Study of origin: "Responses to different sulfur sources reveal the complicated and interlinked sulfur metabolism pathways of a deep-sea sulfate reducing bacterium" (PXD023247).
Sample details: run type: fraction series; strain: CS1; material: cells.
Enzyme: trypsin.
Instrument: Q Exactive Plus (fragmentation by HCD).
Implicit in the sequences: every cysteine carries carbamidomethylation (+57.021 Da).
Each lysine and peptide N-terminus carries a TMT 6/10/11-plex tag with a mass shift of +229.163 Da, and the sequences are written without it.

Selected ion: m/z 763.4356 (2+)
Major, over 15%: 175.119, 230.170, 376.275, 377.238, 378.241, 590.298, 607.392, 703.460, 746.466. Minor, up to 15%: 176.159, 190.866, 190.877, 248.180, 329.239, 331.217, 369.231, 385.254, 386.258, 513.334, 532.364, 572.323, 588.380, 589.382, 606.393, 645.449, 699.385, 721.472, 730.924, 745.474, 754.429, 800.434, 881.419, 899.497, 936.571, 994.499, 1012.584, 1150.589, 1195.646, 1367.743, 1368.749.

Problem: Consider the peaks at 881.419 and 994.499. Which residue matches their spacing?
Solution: The spacing comes out at 113.080. That corresponds to leucine or isoleucine (L/I), residue mass 113.084.

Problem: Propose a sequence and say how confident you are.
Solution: TSGDGYAIGVK [0.99]

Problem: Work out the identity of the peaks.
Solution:
- tag ion, 230.17
- b1, 331.22
- y1, 376.28
- y3, 532.36
- b4, 590.30
- y4, 645.45
- precursor-H2O++, 754.43
- b7, 881.42
- y7, 936.57
- b8, 994.50
- b10, 1150.59
- y10, 1195.65

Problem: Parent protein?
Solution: 3-phosphoshikimate 1-carboxyvinyltransferase (E8L03_09665, A0ABX6NGL2), residues 323 to 333 (shared; other genes: 1).

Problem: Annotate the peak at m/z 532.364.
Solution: The peak at m/z 532.364 is the ion y3, which here means the last 3 residues (GVK), charge 1+.

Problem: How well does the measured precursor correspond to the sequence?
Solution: Compared with the calculated m/z (763.4350), the error amounts to +0.8 ppm.